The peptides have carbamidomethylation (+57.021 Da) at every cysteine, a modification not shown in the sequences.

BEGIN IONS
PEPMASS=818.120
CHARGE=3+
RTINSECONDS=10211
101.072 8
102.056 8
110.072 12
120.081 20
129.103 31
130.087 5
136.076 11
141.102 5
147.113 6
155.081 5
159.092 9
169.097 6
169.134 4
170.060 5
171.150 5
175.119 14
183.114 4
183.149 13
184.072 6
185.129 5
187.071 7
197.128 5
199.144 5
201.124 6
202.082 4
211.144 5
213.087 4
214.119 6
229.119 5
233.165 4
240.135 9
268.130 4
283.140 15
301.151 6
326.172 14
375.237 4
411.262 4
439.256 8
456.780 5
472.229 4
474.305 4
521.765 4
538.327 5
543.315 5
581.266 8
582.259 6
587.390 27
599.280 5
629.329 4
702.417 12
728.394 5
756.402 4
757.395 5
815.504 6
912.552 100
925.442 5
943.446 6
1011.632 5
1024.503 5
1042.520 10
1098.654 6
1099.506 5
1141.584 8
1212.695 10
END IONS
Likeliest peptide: EGVQNAKTDVVVNSVPLDLVLSR
Confidence in the match: 99%
Molecular formula: C106H182N30O36; Calculated mass: 2451.3333 Da; Species: Homo sapiens; Neutral mass: 2451.338 Da; Residues whose order the peaks leave open: E1-G2, V3-A6, K7-D9, L21-S22
What each peak is:
mz,ion
101.07,immonium Q
102.06,a1+
169.13,internal VP-CO
171.15,internal VV-CO
175.12,y1+
183.11,internal LS-H2O
183.15,internal PL-CO
184.07,internal NS-H2O
187.07,b2+
197.13,internal VP
199.14,internal VV
201.12,internal LS
202.08,internal NS
211.14,internal PL
214.12,internal VN
229.12,internal LD
268.13,b3-H2O+
283.14,internal VNS-H2O
301.15,internal VNS
326.17,internal PLD
375.24,y3+
439.26,internal PLDL
456.78,y8++
472.23,b9++
474.31,y4+
521.77,b10++
538.33,internal PLDLV
581.27,b6-H2O+
582.26,b6-NH3+
587.39,y5+
599.28,b6+
702.42,y6+
815.50,y7+
912.55,y8+
925.44,b9-H2O+
943.45,b9+
1011.63,y9+
1024.50,b10-H2O+
1042.52,b10+
1098.65,y10+
1141.58,b11+
1212.70,y11+

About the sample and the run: Biological source: Homo sapiens. Proteolysis: trypsin. Fragmentation by HCD.